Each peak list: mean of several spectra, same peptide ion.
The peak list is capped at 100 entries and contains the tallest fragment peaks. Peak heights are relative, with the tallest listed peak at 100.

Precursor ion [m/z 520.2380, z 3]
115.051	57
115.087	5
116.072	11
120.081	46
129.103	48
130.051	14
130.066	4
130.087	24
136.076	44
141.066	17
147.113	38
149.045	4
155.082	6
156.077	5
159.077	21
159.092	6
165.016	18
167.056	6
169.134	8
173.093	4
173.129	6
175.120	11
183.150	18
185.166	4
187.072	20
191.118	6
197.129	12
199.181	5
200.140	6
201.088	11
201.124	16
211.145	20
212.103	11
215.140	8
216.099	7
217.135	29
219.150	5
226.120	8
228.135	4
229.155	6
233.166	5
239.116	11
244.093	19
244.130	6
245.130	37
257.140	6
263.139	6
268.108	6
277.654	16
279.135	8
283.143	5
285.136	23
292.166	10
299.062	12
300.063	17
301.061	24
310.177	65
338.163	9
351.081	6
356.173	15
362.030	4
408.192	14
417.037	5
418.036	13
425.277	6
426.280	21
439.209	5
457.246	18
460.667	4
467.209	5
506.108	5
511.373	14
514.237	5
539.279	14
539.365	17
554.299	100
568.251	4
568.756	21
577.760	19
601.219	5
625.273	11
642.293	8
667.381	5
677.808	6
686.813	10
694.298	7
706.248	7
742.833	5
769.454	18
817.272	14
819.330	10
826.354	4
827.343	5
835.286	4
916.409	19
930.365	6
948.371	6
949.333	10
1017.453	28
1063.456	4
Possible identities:
- GGEAFHTGC(diox)IPFYK [almost certain, 99%]
Mods: dioxidation on C9
Theoretical neutral mass: 1557.6922 Da
Share of listed intensity explained: 40%
Source protein: Ribonucleoside-diphosphate reductase 1 subunit alpha (nrdA, P00452)
Protein positions: 270-283
Protein's organism: Escherichia coli
Stretches of unproven order: A4-C9
Peak identities: 115.05 (b2); 120.08 (imm. F); 129.10 (y1-H2O); 130.09 (y1-NH3); 136.08 (imm. Y); 147.11 (y1); 216.10 (a3); 244.09 (b3); 277.65 (y4²⁺); 292.17 (y2-H2O); 310.18 (y2); 356.17 (internal AFH); 408.19 (internal PFY); 439.21 (y11³⁺); 457.25 (y3); 514.24 (prec-H2O³⁺); 554.30 (y4); 625.27 (b12²⁺); 667.38 (y5); 742.83 (y13-NH3²⁺)

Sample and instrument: Material from Escherichia coli was analysed. Fragmentation used: HCD.